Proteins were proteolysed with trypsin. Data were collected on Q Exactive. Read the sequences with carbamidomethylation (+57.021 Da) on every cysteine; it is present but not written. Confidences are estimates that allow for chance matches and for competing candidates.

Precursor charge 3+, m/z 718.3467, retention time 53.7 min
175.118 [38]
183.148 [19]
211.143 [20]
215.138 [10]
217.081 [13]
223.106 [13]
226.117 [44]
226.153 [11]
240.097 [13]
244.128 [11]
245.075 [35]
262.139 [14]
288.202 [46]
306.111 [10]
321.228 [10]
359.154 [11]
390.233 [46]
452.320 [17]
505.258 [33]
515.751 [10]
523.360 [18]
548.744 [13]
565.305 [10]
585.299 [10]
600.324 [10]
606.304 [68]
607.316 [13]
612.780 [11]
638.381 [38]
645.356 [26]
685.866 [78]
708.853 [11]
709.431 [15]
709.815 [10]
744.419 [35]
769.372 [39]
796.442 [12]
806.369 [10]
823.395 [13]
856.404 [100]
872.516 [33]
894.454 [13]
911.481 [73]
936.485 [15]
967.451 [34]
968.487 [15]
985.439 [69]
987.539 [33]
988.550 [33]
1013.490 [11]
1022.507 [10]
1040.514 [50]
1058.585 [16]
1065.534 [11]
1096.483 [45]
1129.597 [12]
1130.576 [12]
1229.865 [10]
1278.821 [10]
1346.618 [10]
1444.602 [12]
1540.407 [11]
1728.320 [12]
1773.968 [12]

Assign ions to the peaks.
y2 = 262.139, y3 = 390.233, y4 = 505.258, y5 = 606.304, y6 = 769.372, y7 = 856.404, y8 = 985.439, y12 = 1444.602, b2 = 226.153, b4 = 452.320, b5 = 523.360, b6 = 638.381, b7 = 709.431, b8 = 796.442, b9 = 911.481, b10 = 1040.514, y2-18 = 244.128, y8-18 = 967.451, y9-17 = 1096.483, y9-17^2 = 548.744, y10-18^2 = 612.780, b3-18 = 321.228, b9-17 = 894.454, b10-18 = 1022.507, int. PL-28 = 183.148, int. PL = 211.143, int. ES = 217.081, int. DE = 245.075, int. DKD = 359.154

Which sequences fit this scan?
1. KPLLADASDEQESYTDKDK	0.99